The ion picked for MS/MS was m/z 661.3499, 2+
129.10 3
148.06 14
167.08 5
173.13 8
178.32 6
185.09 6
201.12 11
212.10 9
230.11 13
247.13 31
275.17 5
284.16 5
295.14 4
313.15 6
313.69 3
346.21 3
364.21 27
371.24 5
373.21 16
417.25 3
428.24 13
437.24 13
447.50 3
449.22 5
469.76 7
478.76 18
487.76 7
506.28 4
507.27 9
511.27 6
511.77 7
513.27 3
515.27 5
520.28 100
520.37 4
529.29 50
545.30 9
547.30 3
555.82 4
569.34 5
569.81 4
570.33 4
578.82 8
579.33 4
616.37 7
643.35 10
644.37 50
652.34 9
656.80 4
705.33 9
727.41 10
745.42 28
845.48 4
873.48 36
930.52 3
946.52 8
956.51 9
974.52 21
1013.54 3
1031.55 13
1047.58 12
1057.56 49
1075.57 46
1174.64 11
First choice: RTLSSVTQTTVE 99%
Molecular formula: C54H96N16O22
Precursor mass error: -2.5 ppm
Explained intensity: 67%
Cleavages seen: 8 of 11
Measured neutral mass: 1320.685 Da
Specificity: one end was not made by the enzyme
Order taken from the database: R1-L3
Assigned peaks: 148.06 is y1, 173.13 is int LS-CO, 201.12 is int LS, 212.10 is int TQ-H2O, 230.11 is int TQ, 247.13 is y2, 313.69 is b6-H2O^2, 364.21 is b7-H2O^2, 371.24 is b3, 373.21 is b7^2, 428.24 is b8-H2O^2, 437.24 is b8^2, 449.22 is y4, 478.76 is b9-H2O^2, 487.76 is b9^2, 529.29 is b10-H2O^2, 545.30 is b5, 578.82 is b11-H2O^2, 616.37 is a6, 644.37 is b6, 652.34 is parent-H2O^2, 727.41 is b7-H2O, 745.42 is b7, 845.48 is a8, 873.48 is b8, 956.51 is b9-H2O, 974.52 is b9, 1047.58 is a10, 1057.56 is b10-H2O, 1075.57 is b10, 1174.64 is b11

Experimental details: Species listed for the study: Yarrowia lipolytica and Rhodotorula toruloides. The sample: strain: IFO0880; material: cells; method: label-free data-dependent acquisition, Orbitrap Fusion Lumos. Protease for the digest: trypsin. The method of fragmentation was HCD.